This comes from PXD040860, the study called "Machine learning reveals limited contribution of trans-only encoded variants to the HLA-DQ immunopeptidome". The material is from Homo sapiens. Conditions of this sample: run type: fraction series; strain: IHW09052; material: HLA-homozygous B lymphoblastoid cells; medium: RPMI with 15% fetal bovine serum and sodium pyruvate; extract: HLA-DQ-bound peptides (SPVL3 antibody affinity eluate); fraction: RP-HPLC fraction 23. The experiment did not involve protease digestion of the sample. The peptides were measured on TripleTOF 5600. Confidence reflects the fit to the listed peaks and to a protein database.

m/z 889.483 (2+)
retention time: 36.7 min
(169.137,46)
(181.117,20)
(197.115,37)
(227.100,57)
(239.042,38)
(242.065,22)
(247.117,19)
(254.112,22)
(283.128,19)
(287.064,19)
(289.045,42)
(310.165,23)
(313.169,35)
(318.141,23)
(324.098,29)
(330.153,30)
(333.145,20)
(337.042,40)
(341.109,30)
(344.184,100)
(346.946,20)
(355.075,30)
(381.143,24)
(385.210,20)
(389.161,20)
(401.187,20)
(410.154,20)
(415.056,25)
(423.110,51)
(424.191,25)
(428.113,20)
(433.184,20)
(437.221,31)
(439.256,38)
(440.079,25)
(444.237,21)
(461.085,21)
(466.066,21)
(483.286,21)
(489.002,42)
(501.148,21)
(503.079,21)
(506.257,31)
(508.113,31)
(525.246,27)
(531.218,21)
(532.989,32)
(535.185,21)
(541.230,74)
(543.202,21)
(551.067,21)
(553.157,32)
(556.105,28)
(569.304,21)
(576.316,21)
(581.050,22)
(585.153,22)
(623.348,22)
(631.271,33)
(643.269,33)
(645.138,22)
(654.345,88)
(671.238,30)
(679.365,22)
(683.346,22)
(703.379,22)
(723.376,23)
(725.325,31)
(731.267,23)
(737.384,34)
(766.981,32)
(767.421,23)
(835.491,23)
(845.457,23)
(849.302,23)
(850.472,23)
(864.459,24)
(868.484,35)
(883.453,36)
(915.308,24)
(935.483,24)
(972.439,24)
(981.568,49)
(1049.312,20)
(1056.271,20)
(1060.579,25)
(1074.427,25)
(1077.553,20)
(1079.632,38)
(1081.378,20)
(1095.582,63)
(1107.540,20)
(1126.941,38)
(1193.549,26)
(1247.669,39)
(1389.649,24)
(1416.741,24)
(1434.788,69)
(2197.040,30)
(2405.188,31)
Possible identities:
1) IPESQVITINPELPVE (prob. 90%)
Modified residues: none
Calculated monoisotopic mass: 1776.9509 Da
Backbone bonds with an ion: 5 of 15
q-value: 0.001
Neutral mass: 1776.951 Da
Residues whose order the peaks leave open: I1-V6, N10-L13, P14-E16
Peak annotations: 344.184: y3, 439.256: y4-18, 654.345: b6, 767.421: b7, 850.472: b8-18, 868.484: b8, 981.568: b9, 1434.788: b13